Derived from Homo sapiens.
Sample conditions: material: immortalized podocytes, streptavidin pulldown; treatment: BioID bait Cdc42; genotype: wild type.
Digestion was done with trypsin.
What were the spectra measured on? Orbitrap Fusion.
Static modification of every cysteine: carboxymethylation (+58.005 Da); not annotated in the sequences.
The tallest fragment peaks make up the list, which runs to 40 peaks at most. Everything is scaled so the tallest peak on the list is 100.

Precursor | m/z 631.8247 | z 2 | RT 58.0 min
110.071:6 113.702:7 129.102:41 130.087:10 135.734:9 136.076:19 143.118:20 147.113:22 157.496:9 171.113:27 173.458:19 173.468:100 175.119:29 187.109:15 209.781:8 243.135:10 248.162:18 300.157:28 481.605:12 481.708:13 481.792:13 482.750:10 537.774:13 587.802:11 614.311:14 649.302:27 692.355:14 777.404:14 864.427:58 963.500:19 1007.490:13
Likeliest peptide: GLEVSKCEIAR
Match confidence: 99%
Elemental formula: C52H91N15O19S
Monoisotopic mass: 1261.6336 Da
Error: +1.0 ppm
Cleavages seen: 6 of 10
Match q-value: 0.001
Protein: Coronin-1B (CORO1B, Q9BR76)
Measured neutral mass: 1261.635 Da
Assignments:
a2	143.118
b2	171.113
y1	175.119
b3	300.157
y9-H2O²⁺	537.774
y5	649.302
y6	777.404
y7	864.427
y8	963.500